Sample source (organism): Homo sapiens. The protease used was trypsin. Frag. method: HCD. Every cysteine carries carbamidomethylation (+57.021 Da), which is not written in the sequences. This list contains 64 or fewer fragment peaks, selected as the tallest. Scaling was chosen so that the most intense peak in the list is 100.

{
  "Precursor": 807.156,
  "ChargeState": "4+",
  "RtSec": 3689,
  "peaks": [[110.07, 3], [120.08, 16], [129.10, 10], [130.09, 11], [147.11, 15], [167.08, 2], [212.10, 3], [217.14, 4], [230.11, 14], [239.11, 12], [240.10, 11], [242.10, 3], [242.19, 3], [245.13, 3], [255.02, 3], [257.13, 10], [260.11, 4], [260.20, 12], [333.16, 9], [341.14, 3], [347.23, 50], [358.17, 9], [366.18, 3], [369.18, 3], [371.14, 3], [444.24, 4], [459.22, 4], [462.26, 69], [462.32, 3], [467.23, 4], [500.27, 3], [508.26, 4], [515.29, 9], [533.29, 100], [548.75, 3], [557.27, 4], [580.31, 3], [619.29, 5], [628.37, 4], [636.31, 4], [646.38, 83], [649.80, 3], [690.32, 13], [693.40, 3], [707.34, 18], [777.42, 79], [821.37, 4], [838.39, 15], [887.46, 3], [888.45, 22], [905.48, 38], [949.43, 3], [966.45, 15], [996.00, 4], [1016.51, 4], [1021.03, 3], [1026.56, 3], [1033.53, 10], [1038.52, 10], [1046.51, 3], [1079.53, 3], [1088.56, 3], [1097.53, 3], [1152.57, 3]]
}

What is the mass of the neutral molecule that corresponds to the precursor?
The neutral mass is 3224.595 Da, from (m/z − 1.00728) × 4.

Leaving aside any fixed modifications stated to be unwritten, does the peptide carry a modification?
Yes: deamidation on N25.

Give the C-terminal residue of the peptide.
K = lysine.

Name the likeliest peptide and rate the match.
QLHEQAMQFGQLLTHLDTTQQMIAN[Deamidated]SLK, 0.99

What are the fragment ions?
- imm(H), 110.07
- imm(F), 120.08
- y1-18, 129.10
- y1-17, 130.09
- y1, 147.11
- internal TQ-18, 212.10
- internal MI-28, 217.14
- internal TQ, 230.11
- internal TH, 239.11
- y2-18, 242.19
- internal MI, 245.13
- internal QQ, 257.13
- internal MQ, 260.11
- y2, 260.20
- internal QFG, 333.16
- y3, 347.23
- internal TQQ, 358.17
- internal HLD, 366.18
- y4-18, 444.24
- internal TTQQ, 459.22
- y4, 462.26
- internal THLD, 467.23
- y9-18^2, 508.26
- y5-18, 515.29
- y5, 533.29
- b9-17^2, 548.75
- y6-18, 628.37
- b5, 636.31
- y6, 646.38
- b11^2, 649.80
- b6-17, 690.32
- b6, 707.34
- y7, 777.42
- b7-17, 821.37
- b7, 838.39
- y8-18, 887.46
- y8-17, 888.45
- y8, 905.48
- b8-17, 949.43
- b8, 966.45
- b17^2, 996.00
- y9-17, 1016.51
- y9, 1033.53
- b18^2, 1046.51
- b20-17^2, 1152.57